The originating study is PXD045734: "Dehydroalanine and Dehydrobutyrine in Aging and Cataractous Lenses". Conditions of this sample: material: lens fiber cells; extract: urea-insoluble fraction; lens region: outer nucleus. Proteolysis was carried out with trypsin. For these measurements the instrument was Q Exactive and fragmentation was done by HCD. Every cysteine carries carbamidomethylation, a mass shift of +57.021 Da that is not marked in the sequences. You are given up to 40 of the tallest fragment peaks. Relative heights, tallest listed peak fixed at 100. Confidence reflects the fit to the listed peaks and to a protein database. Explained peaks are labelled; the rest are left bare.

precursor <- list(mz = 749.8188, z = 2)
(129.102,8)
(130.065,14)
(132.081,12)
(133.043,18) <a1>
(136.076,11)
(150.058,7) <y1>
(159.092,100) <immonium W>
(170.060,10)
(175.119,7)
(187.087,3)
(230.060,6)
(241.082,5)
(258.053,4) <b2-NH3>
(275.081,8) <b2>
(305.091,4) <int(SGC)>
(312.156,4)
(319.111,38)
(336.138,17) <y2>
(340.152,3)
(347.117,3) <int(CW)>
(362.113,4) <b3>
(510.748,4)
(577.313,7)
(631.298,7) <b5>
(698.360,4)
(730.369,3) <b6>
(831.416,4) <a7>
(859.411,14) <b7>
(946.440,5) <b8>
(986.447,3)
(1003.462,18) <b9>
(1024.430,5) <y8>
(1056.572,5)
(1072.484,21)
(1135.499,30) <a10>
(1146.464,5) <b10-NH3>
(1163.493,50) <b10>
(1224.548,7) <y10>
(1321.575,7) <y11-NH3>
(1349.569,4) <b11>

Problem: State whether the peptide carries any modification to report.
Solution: No, none.

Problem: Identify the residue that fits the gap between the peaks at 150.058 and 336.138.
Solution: The distance between the peaks is 186.080, which fits the residue mass of tryptophan (W), 186.079.

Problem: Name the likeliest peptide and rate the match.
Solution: CNSIRVESGCWM (secure)

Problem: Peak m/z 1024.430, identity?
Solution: m/z 1024.430 corresponds to y8, i.e. the last 8 residues (RVESGCWM), charge 1+.